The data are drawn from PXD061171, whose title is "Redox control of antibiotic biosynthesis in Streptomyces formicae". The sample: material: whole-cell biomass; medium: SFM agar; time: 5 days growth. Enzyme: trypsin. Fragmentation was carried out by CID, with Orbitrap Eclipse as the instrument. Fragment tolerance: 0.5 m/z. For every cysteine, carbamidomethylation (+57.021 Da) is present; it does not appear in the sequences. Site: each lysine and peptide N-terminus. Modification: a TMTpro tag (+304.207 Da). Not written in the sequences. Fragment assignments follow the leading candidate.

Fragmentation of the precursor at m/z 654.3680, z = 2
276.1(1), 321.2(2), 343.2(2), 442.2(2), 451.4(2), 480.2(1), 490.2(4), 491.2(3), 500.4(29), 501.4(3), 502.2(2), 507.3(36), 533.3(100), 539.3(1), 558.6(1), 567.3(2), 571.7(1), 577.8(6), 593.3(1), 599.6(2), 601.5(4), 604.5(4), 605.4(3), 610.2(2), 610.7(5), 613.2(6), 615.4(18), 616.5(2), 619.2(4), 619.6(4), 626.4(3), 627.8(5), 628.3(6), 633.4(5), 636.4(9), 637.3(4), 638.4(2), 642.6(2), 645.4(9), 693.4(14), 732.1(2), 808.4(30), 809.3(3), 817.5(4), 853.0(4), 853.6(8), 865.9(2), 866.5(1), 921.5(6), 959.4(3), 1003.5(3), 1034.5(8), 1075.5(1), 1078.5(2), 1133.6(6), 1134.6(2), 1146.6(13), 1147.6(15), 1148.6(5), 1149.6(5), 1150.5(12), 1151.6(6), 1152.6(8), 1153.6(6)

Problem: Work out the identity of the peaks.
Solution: 500.4 -> y4, 615.4 -> y5 +D, 817.5 -> y7 +SD, 491.2 -> b1 +W, 693.4 -> b3 +SD, 808.4 -> b4 +D, 921.5 -> b5 +L, 1034.5 -> b6 +L, 1133.6 -> b7 +V, 645.4 -> prec-H2O++, 501.4 -> y4 M+1, 616.5 -> y5 M+1, 809.3 -> b4 M+1, 1134.6 -> b7 M+1

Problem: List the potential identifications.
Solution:
#1 WSDDLLVR, very high

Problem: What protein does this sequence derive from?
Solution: Uncharacterized protein (KY5_0086, A0A291Q0T6), residues 476 to 483.

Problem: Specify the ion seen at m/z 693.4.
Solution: The signal at m/z 693.4 corresponds to b3, namely the first 3 residues (WSD), charge 1+.

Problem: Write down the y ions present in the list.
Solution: y4, y5 and y7.

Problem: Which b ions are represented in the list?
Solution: b1, b3, b4, b5, b6 and b7.